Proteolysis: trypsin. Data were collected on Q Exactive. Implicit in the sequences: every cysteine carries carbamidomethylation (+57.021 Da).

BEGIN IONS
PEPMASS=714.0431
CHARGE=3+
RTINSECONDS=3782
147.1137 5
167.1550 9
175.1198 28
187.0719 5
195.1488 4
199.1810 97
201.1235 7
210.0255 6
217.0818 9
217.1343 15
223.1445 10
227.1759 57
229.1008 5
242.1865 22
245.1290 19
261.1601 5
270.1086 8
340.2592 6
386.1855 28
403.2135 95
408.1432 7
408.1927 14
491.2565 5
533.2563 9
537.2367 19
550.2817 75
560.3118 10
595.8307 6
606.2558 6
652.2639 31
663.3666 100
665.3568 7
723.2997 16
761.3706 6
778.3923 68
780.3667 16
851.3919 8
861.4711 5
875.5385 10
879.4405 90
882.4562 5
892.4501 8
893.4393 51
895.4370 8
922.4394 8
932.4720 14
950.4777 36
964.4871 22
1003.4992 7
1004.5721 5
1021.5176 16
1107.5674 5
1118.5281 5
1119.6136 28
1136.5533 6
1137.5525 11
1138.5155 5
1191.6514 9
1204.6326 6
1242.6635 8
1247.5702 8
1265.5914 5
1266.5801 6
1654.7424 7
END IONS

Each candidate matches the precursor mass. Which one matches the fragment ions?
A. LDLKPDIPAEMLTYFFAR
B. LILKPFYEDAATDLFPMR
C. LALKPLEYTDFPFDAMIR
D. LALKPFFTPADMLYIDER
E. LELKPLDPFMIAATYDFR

Answer: B

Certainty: 99%
Peak labels: 175.12 y1, 187.07 DA internal, 199.18 a2, 217.08 TD internal, 217.13 PF-CO internal, 227.18 b2, 229.10 PM internal, 242.19 LK internal, 245.13 PF internal, 261.16 LF internal, 340.26 b3, 386.19 y3-NH3, 403.21 y3, 408.14 YED internal, 408.19 PFY internal, 533.26 y4-NH3, 537.24 PFYE internal, 550.28 y4, 560.31 b9++, 595.83 b10++, 652.26 PFYED internal, 663.37 y5, 723.30 PFYEDA internal, 761.37 y6-NH3, 778.39 y6, 875.54 b7, 879.44 y7, 932.47 y8-H2O, 950.48 y8, 1003.50 y9-H2O, 1004.57 b8, 1021.52 y9, 1118.53 y10-H2O, 1119.61 b9, 1136.55 y10, 1247.57 y11-H2O, 1265.59 y11, 1654.74 y14-H2O